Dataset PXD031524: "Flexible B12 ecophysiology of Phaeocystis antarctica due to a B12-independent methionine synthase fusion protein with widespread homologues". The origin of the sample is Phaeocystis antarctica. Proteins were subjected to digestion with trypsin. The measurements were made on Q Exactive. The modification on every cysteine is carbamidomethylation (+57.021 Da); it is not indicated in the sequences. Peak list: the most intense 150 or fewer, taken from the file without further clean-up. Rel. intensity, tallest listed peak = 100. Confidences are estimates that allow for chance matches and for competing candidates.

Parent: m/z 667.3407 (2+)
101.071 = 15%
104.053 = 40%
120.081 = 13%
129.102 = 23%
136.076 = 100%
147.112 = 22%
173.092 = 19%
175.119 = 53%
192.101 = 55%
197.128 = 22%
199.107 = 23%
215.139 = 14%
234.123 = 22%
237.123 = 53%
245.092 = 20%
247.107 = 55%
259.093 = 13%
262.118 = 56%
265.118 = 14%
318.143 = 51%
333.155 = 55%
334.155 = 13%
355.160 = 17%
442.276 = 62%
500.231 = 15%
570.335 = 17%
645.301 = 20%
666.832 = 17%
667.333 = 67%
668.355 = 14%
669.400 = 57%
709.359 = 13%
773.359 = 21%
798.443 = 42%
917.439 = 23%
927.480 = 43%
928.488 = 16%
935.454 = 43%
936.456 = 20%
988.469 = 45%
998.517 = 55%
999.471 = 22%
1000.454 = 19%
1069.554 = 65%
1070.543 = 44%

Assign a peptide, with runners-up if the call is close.
* YTAAEEVQPVAR, 99%

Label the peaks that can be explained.
- immonium Y, 136.08
- p++, 667.33
- y10, 1069.55
- y4, 442.28
- y6, 669.40
- y9, 998.52
- b2-H2O, 247.11
- y1, 175.12
- a2, 237.12
- b3-H2O, 318.14
- y8, 927.48
- y7, 798.44
- int. PV, 197.13
- int. TA, 173.09
- y5, 570.34
- y8 13C, 928.49
- immonium Q, 101.07
- b2, 265.12
- int. EE, 259.09

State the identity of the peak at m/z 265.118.
The identity of the m/z 265.118 peak is b2: the first 2 residues (YT), charge 1+.